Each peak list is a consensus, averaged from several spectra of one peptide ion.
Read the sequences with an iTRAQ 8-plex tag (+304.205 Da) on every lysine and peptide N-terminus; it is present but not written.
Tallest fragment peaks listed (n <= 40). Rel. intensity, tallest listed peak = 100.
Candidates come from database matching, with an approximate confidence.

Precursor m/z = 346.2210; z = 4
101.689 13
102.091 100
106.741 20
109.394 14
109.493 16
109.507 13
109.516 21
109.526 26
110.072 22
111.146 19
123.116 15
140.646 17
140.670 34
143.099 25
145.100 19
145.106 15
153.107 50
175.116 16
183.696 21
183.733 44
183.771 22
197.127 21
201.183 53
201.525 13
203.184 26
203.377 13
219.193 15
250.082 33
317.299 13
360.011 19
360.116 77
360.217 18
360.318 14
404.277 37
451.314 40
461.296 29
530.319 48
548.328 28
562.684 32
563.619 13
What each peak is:
b_1 404.277
y_1 451.314
b_2 461.296
b_3-H2O 530.319
b_3 548.328
Match: VGSAAQLK
Conf.: low, 50%
Could also be: VGSAAQIK - low, 50%
Leucine and isoleucine cannot be told apart here.

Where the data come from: The specimen is from Arabidopsis thaliana. MS/MS fragmentation: HCD.